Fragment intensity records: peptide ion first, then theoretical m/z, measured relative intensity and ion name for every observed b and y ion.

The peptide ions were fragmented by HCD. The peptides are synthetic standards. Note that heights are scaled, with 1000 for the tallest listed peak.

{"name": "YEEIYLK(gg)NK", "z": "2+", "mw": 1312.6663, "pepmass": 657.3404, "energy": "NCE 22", "mass": [147.113, 261.156, 293.113, 422.156, 503.294, 511.287, 535.240, 575.809, 616.378, 698.303, 779.441, 811.387, 892.525, 1021.568, 1053.525, 1150.610, 1167.568], "ab": [30, 150, 620, 600, 290, 100, 300, 70, 410, 150, 1000, 90, 390, 820, 90, 50, 40], "label": ["y1", "y2", "b2", "b3", "y3", "y7²⁺", "b4", "y8²⁺", "y4", "b5", "y5", "b6", "y6", "y7", "b7", "y8", "b8"]}

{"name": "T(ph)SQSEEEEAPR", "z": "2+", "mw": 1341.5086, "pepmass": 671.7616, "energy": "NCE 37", "mass": [175.119, 272.172, 343.209, 472.251, 601.294, 730.337, 859.379, 946.411, 1074.470, 1161.502], "ab": [60, 190, 220, 150, 160, 230, 200, 1000, 40, 140], "label": ["y1", "y2", "y3", "y4", "y5", "y6", "y7", "y8", "y9", "y10"]}

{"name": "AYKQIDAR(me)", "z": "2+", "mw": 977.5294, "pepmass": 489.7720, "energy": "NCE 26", "mass": [189.135, 235.108, 260.172, 363.203, 372.722, 375.199, 454.253, 488.283, 491.261, 604.345, 616.341, 744.436], "ab": [70, 90, 240, 60, 1000, 160, 270, 420, 150, 40, 900, 390], "label": ["y1", "b2", "y2", "b3", "y6²⁺", "y3", "y7²⁺", "y4", "b4", "b5", "y5", "y6"]}

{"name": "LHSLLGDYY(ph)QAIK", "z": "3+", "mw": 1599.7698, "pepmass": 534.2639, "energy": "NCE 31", "mass": [147.113, 251.150, 260.197, 331.234, 338.182, 433.196, 451.266, 459.293, 564.350, 702.322, 736.399, 865.386, 899.462, 1037.434], "ab": [810, 420, 300, 310, 380, 450, 340, 290, 320, 1000, 440, 270, 120, 170], "label": ["y1", "b2", "y2", "y3", "b3", "y6²⁺", "b4", "y4", "b5", "y5", "b7", "y6", "b8", "y8"]}